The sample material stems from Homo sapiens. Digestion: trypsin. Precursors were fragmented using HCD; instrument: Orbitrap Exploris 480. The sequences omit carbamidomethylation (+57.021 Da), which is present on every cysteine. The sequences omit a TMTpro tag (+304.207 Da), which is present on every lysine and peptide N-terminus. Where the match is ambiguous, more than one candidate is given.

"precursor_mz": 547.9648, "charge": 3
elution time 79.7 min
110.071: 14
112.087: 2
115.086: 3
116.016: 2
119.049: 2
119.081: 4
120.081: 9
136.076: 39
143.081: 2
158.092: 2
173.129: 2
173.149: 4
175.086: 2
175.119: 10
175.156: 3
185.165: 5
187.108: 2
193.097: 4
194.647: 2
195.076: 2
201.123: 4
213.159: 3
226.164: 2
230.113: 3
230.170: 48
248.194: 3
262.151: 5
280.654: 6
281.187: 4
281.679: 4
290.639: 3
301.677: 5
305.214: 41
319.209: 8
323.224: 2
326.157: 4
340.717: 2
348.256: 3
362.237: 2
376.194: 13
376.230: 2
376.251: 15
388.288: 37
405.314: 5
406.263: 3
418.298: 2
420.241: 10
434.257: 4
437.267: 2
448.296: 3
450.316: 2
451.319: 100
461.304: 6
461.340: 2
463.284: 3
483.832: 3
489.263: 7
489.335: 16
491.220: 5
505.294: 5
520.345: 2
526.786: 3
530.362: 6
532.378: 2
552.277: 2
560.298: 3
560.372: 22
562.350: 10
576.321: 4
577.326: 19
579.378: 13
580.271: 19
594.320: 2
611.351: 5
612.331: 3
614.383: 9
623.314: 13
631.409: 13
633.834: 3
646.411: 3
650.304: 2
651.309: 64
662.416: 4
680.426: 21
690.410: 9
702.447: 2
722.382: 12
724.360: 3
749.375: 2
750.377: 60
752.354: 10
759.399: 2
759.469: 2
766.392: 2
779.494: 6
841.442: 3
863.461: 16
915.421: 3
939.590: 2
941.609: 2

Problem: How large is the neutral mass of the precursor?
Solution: By the relation M = (m/z − 1.00728) × 3, M is 1640.873 Da.

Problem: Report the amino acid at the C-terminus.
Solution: Lysine (K).

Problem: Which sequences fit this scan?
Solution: TCGEYIYK - 0.95

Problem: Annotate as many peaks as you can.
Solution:
136.076  imm Y
226.164  y(1)^2+
305.214  cleaved tag
406.263  b(1)
451.319  y(1)
614.383  y(2)
623.314  b(3)
724.360  a(4)
752.354  b(4)
915.421  b(5)
Looks chimeric with: DCAVIVTQK, charge 3, m/z 547.99; its peaks: y(2) 579.378, b(2) 580.271, b(3) 651.309, y(3) 680.426, b(4) 750.377, y(4) 779.494, b(5) 863.461